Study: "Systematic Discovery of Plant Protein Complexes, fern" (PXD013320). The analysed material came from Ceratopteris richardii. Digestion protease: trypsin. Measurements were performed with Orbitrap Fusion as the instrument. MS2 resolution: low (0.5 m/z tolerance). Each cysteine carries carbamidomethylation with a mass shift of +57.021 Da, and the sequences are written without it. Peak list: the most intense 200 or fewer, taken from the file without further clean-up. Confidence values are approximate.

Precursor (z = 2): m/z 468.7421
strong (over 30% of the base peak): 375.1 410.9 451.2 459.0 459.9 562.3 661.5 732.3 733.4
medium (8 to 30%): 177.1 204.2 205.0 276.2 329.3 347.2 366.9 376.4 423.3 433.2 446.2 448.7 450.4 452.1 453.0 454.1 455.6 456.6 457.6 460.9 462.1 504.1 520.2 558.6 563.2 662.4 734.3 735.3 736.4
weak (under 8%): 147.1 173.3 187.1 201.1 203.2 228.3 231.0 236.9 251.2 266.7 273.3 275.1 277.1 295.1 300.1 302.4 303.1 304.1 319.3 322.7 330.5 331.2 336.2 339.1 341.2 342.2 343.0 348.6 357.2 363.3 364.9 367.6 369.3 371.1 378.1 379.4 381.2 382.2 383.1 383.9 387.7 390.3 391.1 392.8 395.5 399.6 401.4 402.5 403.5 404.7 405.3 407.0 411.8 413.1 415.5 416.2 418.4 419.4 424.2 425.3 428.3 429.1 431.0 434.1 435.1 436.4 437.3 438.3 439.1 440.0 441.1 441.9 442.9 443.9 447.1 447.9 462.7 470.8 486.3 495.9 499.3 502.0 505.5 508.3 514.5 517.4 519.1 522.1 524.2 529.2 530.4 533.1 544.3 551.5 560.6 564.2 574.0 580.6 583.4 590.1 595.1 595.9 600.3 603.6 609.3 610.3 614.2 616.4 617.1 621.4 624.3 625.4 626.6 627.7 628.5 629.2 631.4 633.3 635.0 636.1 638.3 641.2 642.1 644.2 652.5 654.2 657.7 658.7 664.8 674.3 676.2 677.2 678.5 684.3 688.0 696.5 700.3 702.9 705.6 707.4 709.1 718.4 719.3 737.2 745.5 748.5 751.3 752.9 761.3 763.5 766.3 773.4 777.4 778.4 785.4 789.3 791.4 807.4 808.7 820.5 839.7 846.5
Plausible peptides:
1. GFAVEGTAGK | 0.99
PTMs: none
Molecular formula: C41H65N11O14
Calculated mass: 935.4712 Da
Precursor mass error: -1.7 ppm
Explained intensity: 34%
Labelled peaks:
  147.1 y1
  177.1 a2
  204.2 y2
  205.0 b2
  276.2 b3
  347.2 a4
  366.9 y8²⁺
  375.1 b4
  376.4 y4
  433.2 y5
  434.1 y5 iso1
  459.9 p-H2O²⁺
  504.1 b5
  562.3 y6
  563.2 y6 iso1
  661.5 y7
  732.3 y8